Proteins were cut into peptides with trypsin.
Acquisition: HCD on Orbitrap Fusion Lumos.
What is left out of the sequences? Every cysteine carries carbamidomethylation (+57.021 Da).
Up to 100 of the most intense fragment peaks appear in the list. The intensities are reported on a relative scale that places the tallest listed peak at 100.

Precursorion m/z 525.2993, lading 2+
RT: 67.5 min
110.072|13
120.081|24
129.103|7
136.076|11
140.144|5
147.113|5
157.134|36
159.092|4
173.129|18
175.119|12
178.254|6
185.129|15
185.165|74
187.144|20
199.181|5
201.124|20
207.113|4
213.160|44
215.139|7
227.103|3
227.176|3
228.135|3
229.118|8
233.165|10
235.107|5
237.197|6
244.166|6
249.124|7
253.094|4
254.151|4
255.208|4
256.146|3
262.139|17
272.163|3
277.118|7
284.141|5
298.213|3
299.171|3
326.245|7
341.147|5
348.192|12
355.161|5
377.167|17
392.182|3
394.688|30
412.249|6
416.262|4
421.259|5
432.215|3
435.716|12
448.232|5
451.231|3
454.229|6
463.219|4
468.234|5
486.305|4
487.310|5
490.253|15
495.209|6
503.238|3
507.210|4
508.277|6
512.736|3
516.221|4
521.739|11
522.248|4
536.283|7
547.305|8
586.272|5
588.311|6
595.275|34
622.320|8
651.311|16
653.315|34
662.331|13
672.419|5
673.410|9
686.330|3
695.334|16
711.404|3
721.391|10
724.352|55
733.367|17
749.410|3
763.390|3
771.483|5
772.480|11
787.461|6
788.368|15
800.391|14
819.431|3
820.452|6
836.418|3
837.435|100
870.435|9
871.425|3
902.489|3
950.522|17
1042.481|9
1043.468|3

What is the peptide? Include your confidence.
{"VLLAYLDDK": "99%"}

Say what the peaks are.
- y7, 837.435
- a2, 185.165
- y6, 724.352
- b2, 213.160
- y5, 653.315
- y2, 262.139
- y3, 377.167
- y8, 950.522
- y4, 490.253
- internal LAY, 348.192
- imm Y, 136.076
- b3, 326.245
- y1-H2O, 129.103
- y1, 147.113
- internal YLDD, 507.210
- internal AYLD, 463.219
- internal YLD, 392.182
- y7-H2O, 819.431
- internal LLA, 298.213

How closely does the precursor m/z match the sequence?
We calculate m/z 525.2975, so the error is +3.4 ppm.